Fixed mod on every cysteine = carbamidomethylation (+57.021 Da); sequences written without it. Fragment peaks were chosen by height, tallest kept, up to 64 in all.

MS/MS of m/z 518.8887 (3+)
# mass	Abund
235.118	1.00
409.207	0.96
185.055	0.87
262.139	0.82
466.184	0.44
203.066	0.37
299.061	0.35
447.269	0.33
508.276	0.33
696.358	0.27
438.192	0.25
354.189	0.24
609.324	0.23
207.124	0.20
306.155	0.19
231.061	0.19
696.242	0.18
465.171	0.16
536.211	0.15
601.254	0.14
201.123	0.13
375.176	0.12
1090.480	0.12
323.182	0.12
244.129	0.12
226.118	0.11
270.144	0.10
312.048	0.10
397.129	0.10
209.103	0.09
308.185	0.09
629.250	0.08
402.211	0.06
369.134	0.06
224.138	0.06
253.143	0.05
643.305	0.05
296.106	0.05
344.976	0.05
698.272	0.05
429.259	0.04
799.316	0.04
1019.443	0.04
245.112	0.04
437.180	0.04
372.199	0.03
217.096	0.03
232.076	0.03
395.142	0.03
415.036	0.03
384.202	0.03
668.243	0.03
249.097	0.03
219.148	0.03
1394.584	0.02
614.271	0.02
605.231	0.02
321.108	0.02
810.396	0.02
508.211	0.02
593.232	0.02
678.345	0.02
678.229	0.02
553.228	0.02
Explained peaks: 201.123 -> internal TV, 203.066 -> a2, 207.124 -> internal PH-CO, 209.103 -> internal HA, 231.061 -> b2, 232.076 -> internal AC, 235.118 -> internal PH, 244.129 -> y2-H2O, 245.112 -> y2-NH3, 262.139 -> y2, 306.155 -> internal PHA, 369.134 -> internal HAC, 409.207 -> y3, 437.180 -> a4, 465.171 -> b4, 466.184 -> internal PHAC, 508.211 -> a5, 508.276 -> y4, 536.211 -> b5, 609.324 -> y5, 614.271 -> y10++, 629.250 -> internal PHACY, 668.243 -> a6, 678.229 -> b6-H2O, 678.345 -> y6-H2O, 696.242 -> b6, 696.358 -> y6, 1019.443 -> y8, 1090.480 -> y9
Match: DDPHACYSTVFDK (0.99)
Elemental formula: C67H95N17O24S; Mass error: -0.9 ppm; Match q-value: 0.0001; Neutral mass: 1553.644 Da; Residues the ladder does not order: D12-K13

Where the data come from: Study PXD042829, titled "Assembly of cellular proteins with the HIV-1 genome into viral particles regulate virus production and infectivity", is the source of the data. Source organism: Homo sapiens. Experimental condition: strain: SupT1; material: virion RNA interactome capture eluate (oligo(dT) capture of purified viral particles). Protease used: trypsin. Instrument | Q Exactive. Fragment m/z values are singly charged equivalents where a charge could be assigned, and as recorded otherwise.